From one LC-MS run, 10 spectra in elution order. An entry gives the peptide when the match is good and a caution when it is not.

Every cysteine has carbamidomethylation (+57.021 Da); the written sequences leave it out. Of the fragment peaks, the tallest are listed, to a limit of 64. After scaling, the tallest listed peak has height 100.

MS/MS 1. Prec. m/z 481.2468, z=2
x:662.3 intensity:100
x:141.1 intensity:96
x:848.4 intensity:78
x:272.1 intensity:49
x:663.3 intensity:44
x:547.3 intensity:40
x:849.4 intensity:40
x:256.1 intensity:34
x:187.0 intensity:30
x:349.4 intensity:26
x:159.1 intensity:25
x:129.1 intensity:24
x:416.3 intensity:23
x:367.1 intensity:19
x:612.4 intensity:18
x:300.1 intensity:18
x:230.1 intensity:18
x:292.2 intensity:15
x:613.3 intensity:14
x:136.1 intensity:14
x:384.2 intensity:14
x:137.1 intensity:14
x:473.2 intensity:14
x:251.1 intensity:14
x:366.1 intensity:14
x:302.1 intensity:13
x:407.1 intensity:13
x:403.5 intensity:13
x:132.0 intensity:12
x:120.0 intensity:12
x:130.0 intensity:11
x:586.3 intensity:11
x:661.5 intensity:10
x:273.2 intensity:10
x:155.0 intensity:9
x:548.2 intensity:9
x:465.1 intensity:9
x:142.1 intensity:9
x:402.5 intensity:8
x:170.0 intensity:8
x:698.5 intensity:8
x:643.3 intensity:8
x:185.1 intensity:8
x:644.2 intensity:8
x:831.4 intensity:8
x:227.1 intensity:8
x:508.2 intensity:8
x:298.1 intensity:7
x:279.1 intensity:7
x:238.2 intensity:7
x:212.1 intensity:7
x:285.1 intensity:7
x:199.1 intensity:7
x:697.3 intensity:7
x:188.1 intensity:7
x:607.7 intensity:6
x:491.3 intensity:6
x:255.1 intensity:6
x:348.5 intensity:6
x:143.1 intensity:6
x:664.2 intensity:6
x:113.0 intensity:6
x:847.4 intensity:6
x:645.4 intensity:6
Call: IWDYQTK(+8)
Posterior probability: 99%
Fragment assignments: 155.0 [y1]; 256.1 [y2]; 384.2 [y3]; 547.3 [y4]; 662.3 [y5]; 848.4 [y6]; 300.1 [b2]; 238.2 [y2-H2O]; 367.1 [y3-NH3]; 831.4 [y6-NH3]; 272.1 [a2]; 136.1 [imm. Y]; 159.1 [imm. W]; 548.2 [y4 M+1]; 663.3 [y5 M+1]; 849.4 [y6 M+1]

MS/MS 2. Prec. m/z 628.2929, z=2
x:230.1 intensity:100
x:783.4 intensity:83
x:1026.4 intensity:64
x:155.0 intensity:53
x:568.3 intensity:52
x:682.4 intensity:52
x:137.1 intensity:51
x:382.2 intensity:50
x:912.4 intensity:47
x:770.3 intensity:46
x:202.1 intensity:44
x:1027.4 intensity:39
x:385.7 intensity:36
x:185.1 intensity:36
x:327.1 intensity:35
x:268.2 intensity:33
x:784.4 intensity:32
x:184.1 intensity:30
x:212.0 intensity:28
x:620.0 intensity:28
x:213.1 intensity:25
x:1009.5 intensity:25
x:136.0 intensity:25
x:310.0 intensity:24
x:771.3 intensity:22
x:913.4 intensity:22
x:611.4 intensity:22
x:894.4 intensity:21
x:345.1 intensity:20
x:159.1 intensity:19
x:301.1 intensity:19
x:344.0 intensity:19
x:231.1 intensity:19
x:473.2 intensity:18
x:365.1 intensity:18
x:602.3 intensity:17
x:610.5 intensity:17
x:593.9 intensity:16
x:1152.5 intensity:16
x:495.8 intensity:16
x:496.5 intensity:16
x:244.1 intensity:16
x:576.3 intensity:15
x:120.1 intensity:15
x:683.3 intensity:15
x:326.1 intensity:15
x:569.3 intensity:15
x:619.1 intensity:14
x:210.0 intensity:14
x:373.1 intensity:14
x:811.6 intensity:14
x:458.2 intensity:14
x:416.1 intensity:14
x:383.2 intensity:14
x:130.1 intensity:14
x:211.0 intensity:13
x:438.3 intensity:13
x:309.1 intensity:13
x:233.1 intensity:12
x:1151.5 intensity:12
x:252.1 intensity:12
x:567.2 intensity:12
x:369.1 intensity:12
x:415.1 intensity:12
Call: NDNETNWNLK(+8)
Posterior probability: 99%
Fragment assignments: 155.0 [y1]; 268.2 [y2]; 382.2 [y3]; 568.3 [y4]; 682.4 [y5]; 783.4 [y6]; 912.4 [y7]; 1026.4 [y8]; 230.1 [b2]; 344.0 [b3]; 473.2 [b4]; 137.1 [y1-H2O]; 894.4 [y7-H2O]; 1009.5 [y8-NH3]; 212.0 [b2-H2O]; 326.1 [b3-H2O]; 327.1 [b3-NH3]; 202.1 [a2]; 619.1 [p-H2O++]; 159.1 [imm. W]; 383.2 [y3 M+1]; 569.3 [y4 M+1]; 683.3 [y5 M+1]; 784.4 [y6 M+1]; 913.4 [y7 M+1]; 1027.4 [y8 M+1]

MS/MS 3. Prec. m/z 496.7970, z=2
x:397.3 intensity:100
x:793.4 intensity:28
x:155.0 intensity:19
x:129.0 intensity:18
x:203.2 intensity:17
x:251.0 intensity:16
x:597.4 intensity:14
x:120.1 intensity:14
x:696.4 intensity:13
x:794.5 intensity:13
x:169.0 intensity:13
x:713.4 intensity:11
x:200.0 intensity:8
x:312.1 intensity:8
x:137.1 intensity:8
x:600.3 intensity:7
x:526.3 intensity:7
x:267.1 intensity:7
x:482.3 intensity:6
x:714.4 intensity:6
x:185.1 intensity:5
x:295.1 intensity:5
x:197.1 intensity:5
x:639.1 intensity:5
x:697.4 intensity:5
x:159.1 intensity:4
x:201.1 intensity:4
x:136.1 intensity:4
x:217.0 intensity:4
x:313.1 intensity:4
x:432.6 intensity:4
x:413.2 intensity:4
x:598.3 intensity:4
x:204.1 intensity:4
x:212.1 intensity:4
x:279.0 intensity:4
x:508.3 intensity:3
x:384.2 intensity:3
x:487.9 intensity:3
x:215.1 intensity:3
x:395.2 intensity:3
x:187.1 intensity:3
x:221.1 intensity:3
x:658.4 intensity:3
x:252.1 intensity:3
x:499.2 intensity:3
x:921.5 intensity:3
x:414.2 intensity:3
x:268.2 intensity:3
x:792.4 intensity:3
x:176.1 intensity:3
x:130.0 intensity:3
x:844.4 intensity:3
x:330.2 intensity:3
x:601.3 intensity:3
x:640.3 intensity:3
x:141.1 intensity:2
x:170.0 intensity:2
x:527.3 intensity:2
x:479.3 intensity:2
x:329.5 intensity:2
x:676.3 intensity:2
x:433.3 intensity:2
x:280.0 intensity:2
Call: AGAPVDTLIK(+8)
Posterior probability: 99%
Fragment assignments: 155.0 [y1]; 268.2 [y2]; 482.3 [y4]; 597.4 [y5]; 696.4 [y6]; 793.4 [y7]; 397.3 [y7++]; 921.5 [y9]; 129.0 [b2]; 200.0 [b3]; 137.1 [y1-H2O]; 251.0 [y2-NH3]; 279.0 [b4-H2O]; 598.3 [y5 M+1]; 794.5 [y7 M+1]

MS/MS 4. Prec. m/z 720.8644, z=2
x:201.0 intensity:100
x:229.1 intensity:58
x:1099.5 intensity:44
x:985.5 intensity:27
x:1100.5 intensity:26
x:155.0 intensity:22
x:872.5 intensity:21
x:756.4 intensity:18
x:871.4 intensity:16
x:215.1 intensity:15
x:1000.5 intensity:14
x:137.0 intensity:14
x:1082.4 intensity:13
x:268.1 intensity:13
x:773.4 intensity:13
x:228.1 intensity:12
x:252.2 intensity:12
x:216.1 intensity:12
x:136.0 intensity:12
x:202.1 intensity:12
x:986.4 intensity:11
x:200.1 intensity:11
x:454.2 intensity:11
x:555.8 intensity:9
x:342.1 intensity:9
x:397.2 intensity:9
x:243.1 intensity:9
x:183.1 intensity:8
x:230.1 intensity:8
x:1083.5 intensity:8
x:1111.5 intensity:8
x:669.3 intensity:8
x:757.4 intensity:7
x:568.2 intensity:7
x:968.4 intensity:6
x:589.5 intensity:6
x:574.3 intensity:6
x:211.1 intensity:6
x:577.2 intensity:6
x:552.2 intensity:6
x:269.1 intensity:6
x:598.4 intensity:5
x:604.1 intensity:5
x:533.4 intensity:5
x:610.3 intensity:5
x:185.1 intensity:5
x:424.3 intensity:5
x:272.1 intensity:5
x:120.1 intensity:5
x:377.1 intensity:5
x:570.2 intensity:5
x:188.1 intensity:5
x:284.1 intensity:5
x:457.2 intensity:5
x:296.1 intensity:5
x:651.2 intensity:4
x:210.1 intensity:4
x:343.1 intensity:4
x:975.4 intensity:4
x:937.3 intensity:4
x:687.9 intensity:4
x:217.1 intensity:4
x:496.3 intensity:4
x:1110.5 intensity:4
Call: DIINNDSTNWIK(+8)
Posterior probability: 99%
Fragment assignments: 155.0 [y1]; 268.1 [y2]; 454.2 [y3]; 568.2 [y4]; 669.3 [y5]; 756.4 [y6]; 871.4 [y7]; 985.5 [y8]; 1099.5 [y9]; 229.1 [b2]; 342.1 [b3]; 570.2 [b5]; 137.0 [y1-H2O]; 968.4 [y8-NH3]; 1082.4 [y9-NH3]; 211.1 [b2-H2O]; 552.2 [b5-H2O]; 201.0 [a2]; 757.4 [y6 M+1]; 986.4 [y8 M+1]; 1083.5 [y9-NH3 M+1]; 1100.5 [y9 M+1]

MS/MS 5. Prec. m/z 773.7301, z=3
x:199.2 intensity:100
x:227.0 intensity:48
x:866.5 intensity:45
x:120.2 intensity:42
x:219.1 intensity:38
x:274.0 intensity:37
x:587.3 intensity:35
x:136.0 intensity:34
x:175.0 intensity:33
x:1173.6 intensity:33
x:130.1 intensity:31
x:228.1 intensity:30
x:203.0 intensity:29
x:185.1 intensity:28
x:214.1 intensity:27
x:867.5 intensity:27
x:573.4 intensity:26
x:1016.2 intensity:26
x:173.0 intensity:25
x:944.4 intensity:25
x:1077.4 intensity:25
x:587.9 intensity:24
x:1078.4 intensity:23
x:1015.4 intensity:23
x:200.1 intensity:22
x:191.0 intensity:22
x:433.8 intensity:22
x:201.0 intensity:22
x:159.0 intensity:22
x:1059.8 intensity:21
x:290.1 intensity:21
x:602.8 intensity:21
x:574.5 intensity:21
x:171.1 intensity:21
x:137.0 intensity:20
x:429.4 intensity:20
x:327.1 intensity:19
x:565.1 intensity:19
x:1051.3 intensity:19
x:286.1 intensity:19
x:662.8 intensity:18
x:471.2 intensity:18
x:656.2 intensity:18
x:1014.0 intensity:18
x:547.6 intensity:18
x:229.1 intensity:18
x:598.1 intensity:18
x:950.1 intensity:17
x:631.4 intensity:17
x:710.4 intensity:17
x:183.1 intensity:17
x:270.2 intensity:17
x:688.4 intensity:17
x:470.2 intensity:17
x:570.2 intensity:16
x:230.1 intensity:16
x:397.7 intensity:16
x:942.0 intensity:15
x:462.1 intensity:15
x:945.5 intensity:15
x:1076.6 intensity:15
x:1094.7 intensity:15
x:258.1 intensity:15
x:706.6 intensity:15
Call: M(ox)AAFMALQHEPPLPIWSLDK(+8)
Posterior probability: 55%
Could also be: MAAFM(ox)ALQHEPPLPIWSLDK(+8) [30%]
The fragments leave the site open.
Fragment assignments (top candidate): 270.2 [y2]; 136.0 [y2++]; 470.2 [y4]; 656.2 [y5]; 866.5 [y7]; 433.8 [y7++]; 1076.6 [y9]; 1173.6 [y10]; 587.3 [y10++]; 942.0 [y16++]; 1015.4 [y17++]; 1051.3 [y18++]; 219.1 [b2]; 290.1 [b3]; 191.0 [a2]; 120.2 [imm. F]; 159.0 [imm. W]; 867.5 [y7 M+1]

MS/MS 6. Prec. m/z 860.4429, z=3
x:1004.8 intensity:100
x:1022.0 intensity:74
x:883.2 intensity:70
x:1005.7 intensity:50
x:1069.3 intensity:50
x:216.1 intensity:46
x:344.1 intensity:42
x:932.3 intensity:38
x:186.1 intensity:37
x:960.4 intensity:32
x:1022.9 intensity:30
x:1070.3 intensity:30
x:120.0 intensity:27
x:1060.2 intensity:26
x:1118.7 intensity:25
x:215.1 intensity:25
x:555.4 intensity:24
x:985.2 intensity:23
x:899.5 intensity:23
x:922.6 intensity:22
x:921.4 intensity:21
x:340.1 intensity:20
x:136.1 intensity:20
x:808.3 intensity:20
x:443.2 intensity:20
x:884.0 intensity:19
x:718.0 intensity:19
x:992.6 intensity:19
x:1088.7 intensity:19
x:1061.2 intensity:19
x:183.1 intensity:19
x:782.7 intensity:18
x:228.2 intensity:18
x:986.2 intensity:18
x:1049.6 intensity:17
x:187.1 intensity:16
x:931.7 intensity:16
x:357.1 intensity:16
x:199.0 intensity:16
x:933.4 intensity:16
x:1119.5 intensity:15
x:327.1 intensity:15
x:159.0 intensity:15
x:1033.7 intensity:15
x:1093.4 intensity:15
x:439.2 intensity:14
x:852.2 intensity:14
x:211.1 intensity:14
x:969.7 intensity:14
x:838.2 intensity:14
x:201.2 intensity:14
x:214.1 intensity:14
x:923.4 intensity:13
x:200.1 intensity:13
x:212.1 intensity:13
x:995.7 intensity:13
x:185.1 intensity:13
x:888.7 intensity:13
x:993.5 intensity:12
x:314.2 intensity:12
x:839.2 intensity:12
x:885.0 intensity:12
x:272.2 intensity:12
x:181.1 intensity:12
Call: SQQVEPIEVYSDVLALSMR(+10)PDGK(+8)
Posterior probability: 90%
Fragment assignments: 212.1 [y2]; 327.1 [y3]; 808.3 [y7]; 921.4 [y8]; 992.6 [y9]; 899.5 [y16++]; 1004.8 [y18++]; 1069.3 [y19++]; 216.1 [b2]; 344.1 [b3]; 443.2 [b4]; 199.0 [b2-NH3]; 995.7 [b18++ or y18-H2O++]; 136.1 [imm. Y]; 993.5 [y9 M+1]

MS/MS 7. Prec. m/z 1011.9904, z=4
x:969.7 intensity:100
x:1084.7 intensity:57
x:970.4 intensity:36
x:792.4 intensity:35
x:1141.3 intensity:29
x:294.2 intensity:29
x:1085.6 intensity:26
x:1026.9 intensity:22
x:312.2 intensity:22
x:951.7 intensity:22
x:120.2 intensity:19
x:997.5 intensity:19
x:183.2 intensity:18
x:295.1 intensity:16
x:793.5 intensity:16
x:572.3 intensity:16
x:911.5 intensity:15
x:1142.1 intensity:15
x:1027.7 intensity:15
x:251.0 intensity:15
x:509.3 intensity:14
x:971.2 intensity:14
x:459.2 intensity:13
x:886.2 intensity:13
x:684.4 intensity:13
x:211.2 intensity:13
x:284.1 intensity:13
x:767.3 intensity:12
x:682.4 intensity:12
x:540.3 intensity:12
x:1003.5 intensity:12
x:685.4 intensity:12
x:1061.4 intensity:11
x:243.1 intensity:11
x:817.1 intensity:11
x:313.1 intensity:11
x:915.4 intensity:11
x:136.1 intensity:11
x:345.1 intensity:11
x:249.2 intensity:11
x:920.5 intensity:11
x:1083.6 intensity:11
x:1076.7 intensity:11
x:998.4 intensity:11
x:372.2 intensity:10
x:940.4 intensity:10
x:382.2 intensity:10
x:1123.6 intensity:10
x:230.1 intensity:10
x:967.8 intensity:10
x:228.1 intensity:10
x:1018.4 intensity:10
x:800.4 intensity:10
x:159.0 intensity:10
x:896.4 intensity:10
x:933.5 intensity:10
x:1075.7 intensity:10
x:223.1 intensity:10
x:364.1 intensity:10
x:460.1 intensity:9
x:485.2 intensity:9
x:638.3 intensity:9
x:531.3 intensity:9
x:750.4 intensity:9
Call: SYINCEPNTIPITFILDDPAGNSWIEYKPGEPQHK picked at isotope +1
Posterior probability: 40%
Could also be: SYINCEPNTIPITFILDDPAGN(deam)SWIEYKPGEPQHK [40%]; SYINCEPN(deam)TIPITFILDDPAGNSWIEYKPGEPQHK [5%]
A deamidated peptide is hard to tell from a heavier isotope of the unmodified one.
Fragment assignments (top candidate): 284.1 [y2]; 509.3 [y4]; 792.4 [y7]; 920.5 [y8]; 1083.6 [y9]; 969.7 [y17++]; 1026.9 [y18++]; 1084.7 [y19++]; 1141.3 [y20++]; 951.7 [y25+++]; 251.0 [b2]; 364.1 [b3]; 767.3 [b6]; 750.4 [b6-NH3]; 223.1 [a2]; 638.3 [y5 or b5]; 1061.4 [b9-H2O or y28+++]; 120.2 [imm. F]; 136.1 [imm. Y]; 159.0 [imm. W]; 793.5 [y7 M+1]

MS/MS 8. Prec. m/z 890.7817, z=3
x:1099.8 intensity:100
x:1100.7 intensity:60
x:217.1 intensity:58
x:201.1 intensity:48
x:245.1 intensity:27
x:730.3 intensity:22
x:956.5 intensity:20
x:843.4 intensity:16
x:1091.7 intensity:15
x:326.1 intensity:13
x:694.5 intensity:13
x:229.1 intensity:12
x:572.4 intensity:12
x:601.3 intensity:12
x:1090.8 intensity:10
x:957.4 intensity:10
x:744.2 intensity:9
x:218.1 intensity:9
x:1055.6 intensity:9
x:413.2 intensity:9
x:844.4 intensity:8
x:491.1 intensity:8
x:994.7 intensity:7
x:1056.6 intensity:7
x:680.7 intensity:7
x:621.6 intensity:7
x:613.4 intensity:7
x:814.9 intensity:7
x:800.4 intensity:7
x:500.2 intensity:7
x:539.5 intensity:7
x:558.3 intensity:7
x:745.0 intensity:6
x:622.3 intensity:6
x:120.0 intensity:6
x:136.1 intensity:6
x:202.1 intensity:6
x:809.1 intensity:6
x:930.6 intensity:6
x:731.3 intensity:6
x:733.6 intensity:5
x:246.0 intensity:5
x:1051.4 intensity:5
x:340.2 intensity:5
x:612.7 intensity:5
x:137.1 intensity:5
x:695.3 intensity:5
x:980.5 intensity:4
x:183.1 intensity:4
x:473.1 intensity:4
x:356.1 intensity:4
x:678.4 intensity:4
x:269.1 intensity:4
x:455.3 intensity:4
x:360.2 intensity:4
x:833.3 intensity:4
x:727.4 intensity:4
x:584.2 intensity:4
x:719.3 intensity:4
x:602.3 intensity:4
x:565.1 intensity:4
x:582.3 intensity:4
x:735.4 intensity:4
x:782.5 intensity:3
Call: DLPFPLENQHNFYVLIETSGSNK(+8)
Posterior probability: 99%
Fragment assignments: 269.1 [y2]; 356.1 [y3]; 413.2 [y4]; 500.2 [y5]; 601.3 [y6]; 730.3 [y7]; 843.4 [y8]; 956.5 [y9]; 1055.6 [y10]; 994.7 [y17++]; 1099.8 [y19++]; 229.1 [b2]; 326.1 [b3]; 473.1 [b4]; 584.2 [y6-NH3]; 455.3 [b4-H2O]; 201.1 [a2]; 120.0 [imm. F]; 136.1 [imm. Y]; 602.3 [y6 M+1]; 731.3 [y7 M+1]; 844.4 [y8 M+1]; 957.4 [y9 M+1]

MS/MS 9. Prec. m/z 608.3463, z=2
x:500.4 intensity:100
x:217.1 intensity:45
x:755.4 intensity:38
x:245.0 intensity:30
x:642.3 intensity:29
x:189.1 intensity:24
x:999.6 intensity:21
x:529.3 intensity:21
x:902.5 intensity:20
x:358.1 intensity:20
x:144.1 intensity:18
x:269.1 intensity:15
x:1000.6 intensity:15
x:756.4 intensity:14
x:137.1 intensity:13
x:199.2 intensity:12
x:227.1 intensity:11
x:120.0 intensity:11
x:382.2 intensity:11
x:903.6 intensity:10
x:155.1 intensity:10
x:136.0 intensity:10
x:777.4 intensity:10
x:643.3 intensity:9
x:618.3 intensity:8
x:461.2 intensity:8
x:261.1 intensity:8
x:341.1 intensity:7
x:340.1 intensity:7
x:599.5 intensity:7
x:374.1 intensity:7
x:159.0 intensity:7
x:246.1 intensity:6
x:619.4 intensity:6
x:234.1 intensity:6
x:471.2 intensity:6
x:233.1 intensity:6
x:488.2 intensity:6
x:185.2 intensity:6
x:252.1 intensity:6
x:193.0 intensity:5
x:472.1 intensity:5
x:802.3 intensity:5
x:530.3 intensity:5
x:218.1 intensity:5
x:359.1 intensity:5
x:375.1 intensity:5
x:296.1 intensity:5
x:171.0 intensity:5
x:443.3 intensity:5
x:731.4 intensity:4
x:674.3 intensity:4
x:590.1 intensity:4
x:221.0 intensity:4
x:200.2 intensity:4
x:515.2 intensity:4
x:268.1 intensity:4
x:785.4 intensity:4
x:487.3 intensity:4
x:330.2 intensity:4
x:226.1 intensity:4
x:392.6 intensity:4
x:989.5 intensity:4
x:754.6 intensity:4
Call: DTPFILFLNK(+8)
Posterior probability: 99%
Fragment assignments: 155.1 [y1]; 269.1 [y2]; 382.2 [y3]; 529.3 [y4]; 642.3 [y5]; 755.4 [y6]; 902.5 [y7]; 999.6 [y8]; 500.4 [y8++]; 217.1 [b2]; 461.2 [b4]; 137.1 [y1-H2O]; 252.1 [y2-NH3]; 199.2 [b2-H2O]; 296.1 [b3-H2O]; 189.1 [a2]; 599.5 [p-H2O++]; 120.0 [imm. F]; 530.3 [y4 M+1]; 643.3 [y5 M+1]; 756.4 [y6 M+1]; 903.6 [y7 M+1]; 1000.6 [y8 M+1]

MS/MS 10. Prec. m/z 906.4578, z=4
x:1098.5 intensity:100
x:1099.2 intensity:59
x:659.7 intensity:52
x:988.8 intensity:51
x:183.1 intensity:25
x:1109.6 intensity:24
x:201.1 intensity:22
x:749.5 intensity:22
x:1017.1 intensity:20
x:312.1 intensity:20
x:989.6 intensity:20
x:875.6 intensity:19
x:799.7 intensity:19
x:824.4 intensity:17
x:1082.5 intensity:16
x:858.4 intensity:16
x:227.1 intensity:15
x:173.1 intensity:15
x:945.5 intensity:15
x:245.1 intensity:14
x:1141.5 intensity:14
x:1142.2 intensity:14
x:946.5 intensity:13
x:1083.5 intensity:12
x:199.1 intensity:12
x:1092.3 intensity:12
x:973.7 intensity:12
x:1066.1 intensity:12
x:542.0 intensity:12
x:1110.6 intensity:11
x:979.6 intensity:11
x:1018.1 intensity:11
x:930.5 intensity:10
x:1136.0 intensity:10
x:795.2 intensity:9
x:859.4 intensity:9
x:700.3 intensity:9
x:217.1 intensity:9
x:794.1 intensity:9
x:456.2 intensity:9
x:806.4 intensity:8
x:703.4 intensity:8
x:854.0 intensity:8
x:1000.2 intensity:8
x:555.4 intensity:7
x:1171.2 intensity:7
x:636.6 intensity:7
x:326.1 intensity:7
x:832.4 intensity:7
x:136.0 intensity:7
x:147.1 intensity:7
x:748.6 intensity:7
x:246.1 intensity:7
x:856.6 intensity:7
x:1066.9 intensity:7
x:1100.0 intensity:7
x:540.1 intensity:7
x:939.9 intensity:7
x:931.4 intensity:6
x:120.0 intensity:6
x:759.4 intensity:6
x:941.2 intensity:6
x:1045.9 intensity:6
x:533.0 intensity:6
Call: LSEPFMELVDKDELPEYYEIVHSPMALSIVK picked at isotope +1
Posterior probability: 99%
Fragment assignments: 147.1 [y1]; 858.4 [y8]; 945.5 [y9]; 1082.5 [y10]; 542.0 [y10++]; 794.1 [y14++]; 875.6 [y15++]; 939.9 [y16++]; 988.8 [y17++]; 659.7 [y17+++]; 1109.6 [y19++]; 1017.1 [y26+++]; 1066.1 [y27+++]; 1098.5 [y28+++]; 1141.5 [y29+++]; 201.1 [b2]; 979.6 [y17-H2O++]; 183.1 [b2-H2O]; 312.1 [b3-H2O]; 173.1 [a2]; 806.4 [a7]; 120.0 [imm. F]; 136.0 [imm. Y]; 859.4 [y8 M+1]; 1083.5 [y10 M+1]

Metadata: Source organism: Saccharomyces cerevisiae. Enzyme used for proteolysis: trypsin. Mass spectrometer: Orbitrap Fusion. Fragmentation method: HCD. Low-resolution MS/MS; allow 0.5 m/z on fragment masses.